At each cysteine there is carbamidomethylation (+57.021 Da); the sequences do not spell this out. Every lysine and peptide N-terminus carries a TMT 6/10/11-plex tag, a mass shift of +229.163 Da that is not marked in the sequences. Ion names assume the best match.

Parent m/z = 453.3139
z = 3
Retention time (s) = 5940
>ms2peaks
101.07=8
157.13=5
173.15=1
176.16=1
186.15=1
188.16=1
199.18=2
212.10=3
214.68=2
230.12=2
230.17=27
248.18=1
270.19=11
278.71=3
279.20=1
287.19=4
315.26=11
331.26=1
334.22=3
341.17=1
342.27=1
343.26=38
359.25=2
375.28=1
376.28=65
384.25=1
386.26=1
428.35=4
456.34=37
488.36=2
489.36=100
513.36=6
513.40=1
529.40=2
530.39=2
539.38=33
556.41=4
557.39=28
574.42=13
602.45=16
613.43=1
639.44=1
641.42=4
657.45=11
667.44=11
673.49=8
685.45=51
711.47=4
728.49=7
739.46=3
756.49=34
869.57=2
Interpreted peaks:
101.07  imm Q
212.10  internal TQ-18
230.12  internal TQ
230.17  tag ion
315.26  a1
343.26  b1
359.25  y1-17
376.28  y1
428.35  a2
456.34  b2
489.36  y2
529.40  a3
539.38  b3-18
557.39  b3
602.45  y3
657.45  a4
667.44  b4-18
673.49  y4
685.45  b4
728.49  a5
739.46  b5-17
756.49  b5
869.57  b6
Peptide: IITQAILK
Estimated confidence: 0.99
Mods: only the fixed ones
Calculated mass: 1356.9110 Da
Mass error: +6.5 ppm
Species: Desulfitobacterium hafniense
Neutral mass: 1356.920 Da
Termini: one end was not made by the enzyme
Residues whose order the peaks leave open: none

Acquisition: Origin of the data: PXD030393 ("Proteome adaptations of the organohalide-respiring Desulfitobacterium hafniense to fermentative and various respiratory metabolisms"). Biological source: Desulfitobacterium hafniense DCB-2. Sample conditions: strain: DCB-2; material: cells; extract: OFF-Gel peptide fraction; fraction: 12. Enzymatic digestion was performed using trypsin. The fragmentation method was HCD, and the measurements were made on Orbitrap Fusion Lumos.